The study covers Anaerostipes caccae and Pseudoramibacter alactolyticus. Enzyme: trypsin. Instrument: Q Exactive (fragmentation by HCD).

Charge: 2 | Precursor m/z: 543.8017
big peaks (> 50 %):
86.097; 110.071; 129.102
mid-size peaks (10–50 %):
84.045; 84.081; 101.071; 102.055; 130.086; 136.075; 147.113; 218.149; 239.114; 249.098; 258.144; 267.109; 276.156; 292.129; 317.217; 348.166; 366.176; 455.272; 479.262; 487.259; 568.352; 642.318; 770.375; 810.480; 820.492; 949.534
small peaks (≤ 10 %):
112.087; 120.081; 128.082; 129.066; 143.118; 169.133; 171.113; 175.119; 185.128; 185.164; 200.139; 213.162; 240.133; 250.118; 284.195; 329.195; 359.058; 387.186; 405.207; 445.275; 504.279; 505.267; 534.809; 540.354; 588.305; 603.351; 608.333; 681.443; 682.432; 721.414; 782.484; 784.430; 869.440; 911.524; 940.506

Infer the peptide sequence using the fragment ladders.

The precursor appears at m/z 543.8017 with charge 2+; its neutral mass is 1085.589 Da.

y series, C-terminal residue first, counted from water plus a proton (19.018):
y1 147.113: +128.095 = K
y2 218.149: +71.036 = A
y3 317.217: +99.068 = V
y4 445.275: +128.058 = Q
y5 608.333: +163.058 = Y
y6 721.414: +113.081 = L/I
y7 820.492: +99.078 = V
y8 949.534: +129.042 = E
Mass difference, last y ion to MH+: 137.06 = H

b series, reading in from the N-terminus, initial value a proton (1.007):
b2 267.109: +266.102 = maybe E + H; order not shown
b3 366.176: +99.067 = V
b4 479.262: +113.086 = L/I
b5 642.318: +163.056 = Y
b6 770.375: +128.057 = Q
b7 869.440: +99.065 = V
Step from the final b ion to the whole peptide (MH+ - H2O): 199.15 = maybe A + K; order not shown

HEVLYQVAK matches; calculated mass 1085.587 Da. The masses do not tell L from I, so that choice is not read from the ladders.

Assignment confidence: firm
Fragment assignments: 110.071 = imm H, 86.097 = imm L/I, 129.102 = y1-H2O, 147.113 = y1, 84.081 = imm K-NH3, 267.109 = b2, 130.086 = y1-NH3, 479.262 = b4, 218.149 = y2, 136.075 = imm Y, 770.375 = b6, 239.114 = a2, 102.055 = imm E, 820.492 = y7, 101.071 = imm Q, 949.534 = y8, 642.318 = b5, 366.176 = b3, 249.098 = b2-H2O, 84.045 = imm E-H2O, 292.129 = internal YQ, 348.166 = b3-H2O, 317.217 = y3, 721.414 = y6, 869.440 = b7, 608.333 = y5, 504.279 = internal VLYQ, 940.506 = b8, 445.275 = y4, 200.139 = y2-H2O, 240.133 = b4^2+, 143.118 = internal VA-CO, 505.267 = internal EVLY, 171.113 = internal VA